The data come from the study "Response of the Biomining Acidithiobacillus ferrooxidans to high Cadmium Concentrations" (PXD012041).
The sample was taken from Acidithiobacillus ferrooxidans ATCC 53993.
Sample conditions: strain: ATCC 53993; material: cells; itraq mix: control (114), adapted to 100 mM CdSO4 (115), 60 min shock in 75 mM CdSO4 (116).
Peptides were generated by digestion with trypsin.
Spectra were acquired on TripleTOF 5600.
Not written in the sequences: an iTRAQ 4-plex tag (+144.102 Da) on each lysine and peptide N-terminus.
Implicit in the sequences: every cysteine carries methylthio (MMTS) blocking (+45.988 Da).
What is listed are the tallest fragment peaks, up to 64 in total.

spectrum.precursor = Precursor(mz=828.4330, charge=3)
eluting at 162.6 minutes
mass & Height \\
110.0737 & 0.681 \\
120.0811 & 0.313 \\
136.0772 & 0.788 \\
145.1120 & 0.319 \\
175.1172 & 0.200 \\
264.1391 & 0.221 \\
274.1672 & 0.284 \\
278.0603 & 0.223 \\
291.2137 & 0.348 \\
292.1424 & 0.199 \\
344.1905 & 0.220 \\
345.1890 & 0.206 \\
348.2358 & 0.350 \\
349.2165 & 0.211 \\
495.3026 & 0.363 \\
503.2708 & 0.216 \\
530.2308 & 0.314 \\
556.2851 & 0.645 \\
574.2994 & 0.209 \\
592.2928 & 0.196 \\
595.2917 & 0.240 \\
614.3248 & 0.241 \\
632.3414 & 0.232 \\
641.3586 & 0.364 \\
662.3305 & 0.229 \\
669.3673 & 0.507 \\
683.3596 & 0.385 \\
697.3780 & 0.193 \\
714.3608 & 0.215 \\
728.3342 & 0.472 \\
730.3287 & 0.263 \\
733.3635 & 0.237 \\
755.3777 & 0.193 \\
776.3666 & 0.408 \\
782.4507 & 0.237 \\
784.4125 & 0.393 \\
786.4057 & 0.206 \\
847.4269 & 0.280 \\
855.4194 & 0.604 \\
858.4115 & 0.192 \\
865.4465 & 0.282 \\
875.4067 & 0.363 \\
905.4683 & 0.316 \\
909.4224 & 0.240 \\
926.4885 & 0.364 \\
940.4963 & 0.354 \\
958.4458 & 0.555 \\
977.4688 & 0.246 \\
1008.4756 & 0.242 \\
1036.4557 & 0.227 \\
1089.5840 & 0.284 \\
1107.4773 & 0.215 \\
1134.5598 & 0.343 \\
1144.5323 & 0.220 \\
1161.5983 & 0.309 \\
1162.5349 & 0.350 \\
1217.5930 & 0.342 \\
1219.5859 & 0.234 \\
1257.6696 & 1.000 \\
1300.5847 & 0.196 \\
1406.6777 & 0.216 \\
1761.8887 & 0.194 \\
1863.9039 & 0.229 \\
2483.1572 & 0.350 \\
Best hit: EAPNILTGHCPAALQNFLEVR
Conf.: 90%
PTMs: only the fixed ones
Formula: C106[13C]3H175N30[15N]O31S2
Calculated mass: 2482.2583 Da
Share of listed intensity explained: 20%
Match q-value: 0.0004
Protein match: HPr(Ser) kinase/phosphatase (hprK, A0A2W1K2L3)
Species: Acidithiobacillus ferrooxidans
Order not shown by the fragments: E1-A2, P3-N4, T7-H9, C10-P11, Q15-V20
Peak identities: 175.1172 -> y1, 905.4683 -> y7, 1089.5840 -> y9, 1406.6777 -> y12, 345.1890 -> b2, 556.2851 -> b4, 669.3673 -> b5, 782.4507 -> b6, 662.3305 -> b11^2, 733.3635 -> b13^2, 110.0737 -> imm. H, 120.0811 -> imm. F